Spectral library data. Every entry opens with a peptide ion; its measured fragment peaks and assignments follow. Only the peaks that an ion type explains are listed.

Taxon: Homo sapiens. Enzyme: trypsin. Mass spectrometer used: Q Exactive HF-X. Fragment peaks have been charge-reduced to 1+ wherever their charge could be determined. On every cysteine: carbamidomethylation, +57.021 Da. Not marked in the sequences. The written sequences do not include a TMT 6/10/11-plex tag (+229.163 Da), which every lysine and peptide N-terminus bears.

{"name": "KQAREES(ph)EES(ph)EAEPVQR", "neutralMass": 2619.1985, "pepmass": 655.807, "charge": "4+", "peaks": [[102.055, 170, "immonium E"], [175.120, 302, "y1"], [230.171, 256, "tag ion"], [286.152, 93, "y2-17"], [303.179, 106, "y2"], [402.247, 93, "y3"], [482.274, 83, "y4-17"], [499.300, 1000, "y4"], [628.343, 146, "y5"], [699.381, 92, "y6"], [897.446, 64, "y8-98"], [1172.719, 132, "a6"], [1200.714, 215, "b6"], [1269.735, 305, "b7-98"], [1398.778, 222, "b8-98"], [1527.823, 249, "b9-98"], [1823.862, 66, "b11-98"]]}
Match confidence: 99%